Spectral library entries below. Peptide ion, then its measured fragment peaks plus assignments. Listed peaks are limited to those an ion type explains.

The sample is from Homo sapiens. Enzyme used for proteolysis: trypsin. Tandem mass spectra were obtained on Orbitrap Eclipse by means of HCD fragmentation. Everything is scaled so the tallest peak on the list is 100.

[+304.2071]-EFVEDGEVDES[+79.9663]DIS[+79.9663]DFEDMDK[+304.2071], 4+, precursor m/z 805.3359
120.080=28 = immonium F
187.070=14 = internal GE
217.081=7 = internal ED-28
219.079=13 = internal DM-28
227.065=17 = internal ED-18
245.076=19 = internal ED
247.074=6 = internal DM
284.087=6 = internal EDG-18
302.097=15 = internal EDG
305.213=18 = intact tag
344.144=6 = internal VED
434.256=46 = b1
451.319=94 = y1
553.330=12 = a2
566.346=100 = y2
581.325=87 = b2
652.397=13 = a3
680.393=85 = b3
697.386=31 = y3
809.435=41 = b4
812.413=36 = y4
923.445=7 = y5-18
924.461=37 = b5
941.454=14 = y5
981.482=25 = b6
1082.529=11 = a7
1088.521=6 = y6
1092.514=11 = b7-18
1110.525=56 = b7
1209.593=16 = b8
1324.619=10 = b9
Certainty: confident, 99%

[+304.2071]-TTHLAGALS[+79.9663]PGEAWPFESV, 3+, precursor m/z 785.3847
110.071=13 = immonium H
118.086=15 = y1
120.080=34 = immonium F
159.091=50 = immonium W
199.071=10 = internal ES-18
205.118=28 = y2
217.081=10 = internal ES
217.133=100 = internal PF-28
245.128=75 = internal PF
277.118=17 = internal FE
284.123=18 = internal PGE
305.214=12 = intact tag
316.150=10 = y3-18
322.688=46 = b3^2
355.160=23 = internal PGEA
374.170=50 = internal PFE
379.230=29 = b4^2
406.261=10 = b1
414.748=24 = b5^2
443.259=60 = b6^2
461.202=18 = internal PFES
478.777=40 = b7^2
507.309=17 = b2
569.830=60 = b9-98^2
570.332=61 = b9-98^2+i
578.281=23 = y5
616.373=11 = a3
618.356=27 = b10-98^2
618.858=28 = b10-98^2+i
644.368=45 = b3
646.867=18 = b11-98^2
647.368=26 = b11-98^2+i
711.388=52 = b12-98^2
711.889=79 = b12-98^2+i
729.457=9 = a4
746.907=39 = b13-98^2
747.408=70 = b13-98^2+i
757.452=30 = b4
760.376=13 = b12^2
760.878=21 = b12^2+i
828.488=28 = b5
885.510=19 = b6
928.551=10 = a7
956.546=39 = b7
1069.631=10 = b8
1138.651=26 = b9-98
Certainty: confident, 99%

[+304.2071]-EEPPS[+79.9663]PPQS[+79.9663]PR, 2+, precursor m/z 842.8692
175.118=9 = y1
255.144=5 = y2-17
272.171=73 = y2
305.214=4 = intact tag
341.192=5 = y3-98
406.262=7 = a1
434.256=35 = b1
469.250=4 = y4-98
535.304=15 = a2
563.299=71 = b2
566.303=7 = y5-98
660.351=15 = b3
663.355=100 = y6-98
664.280=3 = y5
743.321=4 = y6-18
761.332=28 = y6
793.879=23 = precursor-98^2
826.425=51 = b5-98
830.353=7 = y7-98
923.477=3 = b6-98
1024.457=6 = y9-98
Certainty: confident, 99%

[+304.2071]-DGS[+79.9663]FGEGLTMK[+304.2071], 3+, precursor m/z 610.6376
120.080=9 = immonium F
187.071=23 = internal GE
215.138=4 = internal LT
244.092=19 = internal GEG
254.149=5 = internal GLT-18
272.160=8 = internal GLT
305.214=12 = intact tag
420.241=12 = b1
451.319=100 = y1
477.262=6 = b2
546.283=19 = b3-98
582.359=30 = y2
683.406=28 = y3
693.351=28 = b4-98
750.372=19 = b5-98
879.413=13 = b6-98
880.416=13 = b6-98+i
936.435=22 = b7-98
977.389=3 = b6
1034.410=5 = b7
Certainty: confident, 99%

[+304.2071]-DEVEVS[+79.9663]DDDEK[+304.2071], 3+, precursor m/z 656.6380
217.081=2 = internal DE-28
231.061=3 = internal DD
245.076=3 = internal DE
281.679=3 = y2-18^2
305.214=12 = intact tag
420.241=28 = b1
451.320=76 = y1
521.289=14 = a2
549.284=100 = b2
562.352=18 = y2-18
580.362=37 = y2
620.357=23 = a3
630.342=3 = b3-18
648.352=79 = b3
677.378=4 = y3-18
695.389=25 = y3
749.399=15 = a4
777.394=85 = b4
792.405=3 = y4-18
810.415=14 = y4
876.462=6 = b5
925.441=2 = y5
945.483=3 = b6-98
994.463=5 = y6-98
1093.531=5 = y7-98
Certainty: confident, 99%

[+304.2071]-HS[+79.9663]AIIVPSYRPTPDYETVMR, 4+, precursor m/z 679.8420
136.075=5 = immonium Y
175.119=13 = y1
185.092=4 = internal PS
221.640=14 = b1^2
256.151=56 = b2-98^2
289.132=6 = y2-17
291.669=95 = b3-98^2
305.139=22 = b2^2
305.214=3 = intact tag
340.658=23 = b3^2
348.211=22 = b4-98^2
397.200=18 = b4^2
404.753=4 = b5-98^2
414.278=3 = a1
442.273=9 = b1
504.256=8 = internal PSYR
506.275=10 = y4
511.295=9 = b2-98
582.332=23 = b3-98
635.317=3 = y5
695.416=16 = b4-98
764.365=3 = y12^2
764.867=3 = y12^2+i
793.392=5 = b4
798.380=22 = y6
807.882=5 = y13^2
808.383=8 = y13^2+i
808.500=5 = b5-98
847.402=3 = y14-18^2
847.901=8 = y14-17^2
856.408=53 = y14^2
856.909=100 = y14^2+i
905.942=15 = y15^2
906.443=31 = y15^2+i
962.484=13 = y16^2
1010.459=6 = y8
1208.558=21 = y10
Certainty: confident, 99%